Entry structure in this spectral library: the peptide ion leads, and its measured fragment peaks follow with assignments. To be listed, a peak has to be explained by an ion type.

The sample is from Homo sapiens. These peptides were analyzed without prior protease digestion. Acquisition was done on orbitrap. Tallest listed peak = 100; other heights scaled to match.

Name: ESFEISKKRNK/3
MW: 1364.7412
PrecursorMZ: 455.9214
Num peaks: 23
102.056 19 a1
120.081 99 F immonium
129.103 30 y1-H2O
189.087 11 a2
199.072 14 b2-H2O
216.135 5 int SK
249.123 6 int FE-CO
277.119 20 int FE
337.228 6 y5++
346.140 6 b3-H2O
371.742 7 y6-H2O++
372.233 9 y6-NH3++
417.258 8 y3
428.280 9 y7-H2O++
545.356 18 y4
673.449 7 y5
760.480 68 y6
873.561 84 y7
984.596 75 y8-H2O
1002.607 94 y8
1149.677 100 y9
1201.645 13 b10-H2O
1219.656 25 b10
Match confidence: very high, 99%

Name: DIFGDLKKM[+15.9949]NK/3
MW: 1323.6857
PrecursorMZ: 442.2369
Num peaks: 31
120.081 25 F immonium
129.103 18 y1-H2O
130.086 3 y1-NH3
147.113 3 y1
177.103 2 int FG-CO
201.124 100 a2
205.098 3 int FG
229.119 8 b2
242.187 1 int LK
261.156 2 y2
320.125 14 int FGD
344.192 2 y3-CH4SO
405.214 3 a4
408.191 3 y3
414.752 2 y7-CH4SO++
433.213 2 b4
446.754 5 y7++
472.288 4 y4-CH4SO
536.288 8 y4
540.288 2 y9-NH3++
600.385 3 y5-CH4SO
647.362 1 y5-NH3
664.381 7 y5
713.467 4 y6-CH4SO
777.467 17 y6
885.522 10 y8-CH4SO
892.501 2 y7
949.517 28 y8
1032.586 45 y9-CH4SO
1078.572 17 y9-H2O
1096.583 89 y9
Match confidence: very high, 99%

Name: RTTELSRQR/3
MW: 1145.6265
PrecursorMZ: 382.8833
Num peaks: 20
84.045 12 E-H2O immonium
86.097 100 L/I immonium
102.056 20 E immonium
112.088 18 R-NH3 immonium
175.120 36 y1
303.178 9 y2
321.688 5 y5-NH3++
359.203 10 b3
376.880 22 p-H2O+++
442.250 5 y3-NH3
445.246 11 y7++
460.254 7 a4
486.769 4 b8++
487.260 6 y8-NH3++
488.248 51 b4
529.283 33 y4-NH3
642.366 4 y5-NH3
659.397 50 y5
844.460 11 b7
990.529 68 y8
Match confidence: very high, 99%